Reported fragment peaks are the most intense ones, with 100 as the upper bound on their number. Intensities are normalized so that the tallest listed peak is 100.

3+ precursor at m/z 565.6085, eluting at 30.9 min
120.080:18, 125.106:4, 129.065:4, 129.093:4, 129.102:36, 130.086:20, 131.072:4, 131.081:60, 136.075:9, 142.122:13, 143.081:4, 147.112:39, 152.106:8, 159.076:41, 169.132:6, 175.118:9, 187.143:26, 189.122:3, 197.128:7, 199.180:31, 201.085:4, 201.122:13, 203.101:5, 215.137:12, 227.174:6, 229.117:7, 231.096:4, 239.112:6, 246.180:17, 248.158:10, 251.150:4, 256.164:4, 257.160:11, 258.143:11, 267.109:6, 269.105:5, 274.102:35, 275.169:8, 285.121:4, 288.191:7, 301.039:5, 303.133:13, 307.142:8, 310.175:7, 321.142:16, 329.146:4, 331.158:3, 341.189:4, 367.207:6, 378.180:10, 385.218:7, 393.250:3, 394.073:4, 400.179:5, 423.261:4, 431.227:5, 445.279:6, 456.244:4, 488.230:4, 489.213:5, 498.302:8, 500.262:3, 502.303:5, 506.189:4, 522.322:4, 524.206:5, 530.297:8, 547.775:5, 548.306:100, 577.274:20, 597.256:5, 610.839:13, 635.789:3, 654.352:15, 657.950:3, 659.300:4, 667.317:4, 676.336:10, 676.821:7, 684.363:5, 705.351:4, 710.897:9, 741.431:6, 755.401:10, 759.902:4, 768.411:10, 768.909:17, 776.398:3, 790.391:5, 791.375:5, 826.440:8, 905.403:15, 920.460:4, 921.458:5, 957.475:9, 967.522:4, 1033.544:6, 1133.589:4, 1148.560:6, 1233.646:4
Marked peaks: 147.112 [y1 +K] | 248.158 [y2 +T] | 385.218 [y3 +H] | 498.302 [y4 +L] | 684.363 [y6 +GE] | 755.401 [y7 +A] | 826.440 [y8 +A] | 957.475 [y9 +M] | 547.775 [y10^2 +H] | 791.375 [y15^2] | 215.137 [b2 +LT] | 129.102 [y1-H2O] | 130.086 [y1-NH3] | 367.207 [y3-H2O] | 667.317 [y13-H2O^2] | 197.128 [b2-H2O] | 187.143 [a2]
Suggested sequence: LTEGAEHMAAGELHTK, high, 99%
Backbone bonds with an ion: 11 of 15
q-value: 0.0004
Species: Nitrospira moscoviensis
Observed mass: 1693.804 Da
Residues whose order the peaks leave open: E3-E6, G11-E12

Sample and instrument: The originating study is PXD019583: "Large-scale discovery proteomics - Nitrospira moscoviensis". The sample was taken from Nitrospira moscoviensis. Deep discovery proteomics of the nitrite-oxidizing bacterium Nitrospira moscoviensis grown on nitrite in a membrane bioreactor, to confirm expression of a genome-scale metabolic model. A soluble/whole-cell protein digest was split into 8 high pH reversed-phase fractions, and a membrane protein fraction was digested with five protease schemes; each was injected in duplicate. Recorded for this sample: run type: fraction series; strain: M-1; genome: NZ_CP011801.1; material: cells; medium: NOB mineral salts medium with nitrite; setting: membrane bioreactor, steady state; extract: soluble protein fraction, high pH reversed-phase fractionated; fraction: high pH fraction 3. The protease here was trypsin. Note that the instrument was Q Exactive.